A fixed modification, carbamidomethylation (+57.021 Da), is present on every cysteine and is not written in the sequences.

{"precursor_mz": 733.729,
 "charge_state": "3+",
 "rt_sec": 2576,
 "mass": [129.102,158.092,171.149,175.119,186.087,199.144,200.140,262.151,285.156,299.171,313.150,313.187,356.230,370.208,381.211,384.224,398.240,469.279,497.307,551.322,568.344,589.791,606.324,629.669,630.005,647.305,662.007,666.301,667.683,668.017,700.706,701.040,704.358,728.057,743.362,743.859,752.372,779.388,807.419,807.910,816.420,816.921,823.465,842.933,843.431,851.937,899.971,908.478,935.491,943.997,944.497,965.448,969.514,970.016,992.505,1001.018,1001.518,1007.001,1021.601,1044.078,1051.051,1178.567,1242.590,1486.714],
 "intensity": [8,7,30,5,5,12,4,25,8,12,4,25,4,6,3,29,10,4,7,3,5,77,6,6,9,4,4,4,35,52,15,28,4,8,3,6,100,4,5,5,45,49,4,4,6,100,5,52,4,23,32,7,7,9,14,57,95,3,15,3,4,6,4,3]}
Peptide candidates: {"VVNALAKPIDGRGEISTSESR": 0.99}
Monoisotopic mass: 2198.1655 Da; Matched intensity: 95%; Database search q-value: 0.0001; Precursor neutral mass: 2198.165 Da; Residues the ladder does not order: P8-I9, G11-R12, G13-E14, S16-E19
Peak annotations:
- y1-NH3, 158.092
- a2, 171.149
- y1, 175.119
- internal NA, 186.087
- b2, 199.144
- internal AK, 200.140
- y2, 262.151
- internal VNA, 285.156
- internal NAL, 299.171
- b3, 313.187
- a4, 356.230
- internal NALA, 370.208
- b4, 384.224
- internal VNAL, 398.240
- b5, 497.307
- b6-NH3, 551.322
- b6, 568.344
- y11^2, 589.791
- y18^3, 629.669
- y18^3+i, 630.005
- y12^2, 647.305
- y6, 666.301
- y19^3, 667.683
- y19^3+i, 668.017
- y20^3, 700.706
- y20^3+i, 701.040
- parent-NH3^3, 728.057
- y14-H2O^2, 743.362
- y14-NH3^2, 743.859
- y14^2, 752.372
- y7, 779.388
- y15-H2O^2, 807.419
- y15-NH3^2, 807.910
- y15^2, 816.420
- y15^2+i, 816.921
- y16-H2O^2, 842.933
- y16-NH3^2, 843.431
- y16^2, 851.937
- y17-NH3^2, 899.971
- y17^2, 908.478
- y18-NH3^2, 935.491
- y18^2, 943.997
- y18^2+i, 944.497
- y9, 965.448
- b19^2, 969.514
- b19^2+i, 970.016
- y19-NH3^2, 992.505
- y19^2, 1001.018
- y19^2+i, 1001.518
- b10, 1021.601
- y11, 1178.567
- y14-NH3, 1486.714

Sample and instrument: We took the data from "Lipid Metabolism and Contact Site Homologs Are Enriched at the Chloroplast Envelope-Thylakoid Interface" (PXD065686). The analysed material came from Lathyrus oleraceus. Experimental condition: material: chloroplast membrane fraction; extract: sucrose gradient membrane fraction, in-gel tryptic digest. For digestion, trypsin was used. MS used: Orbitrap Eclipse.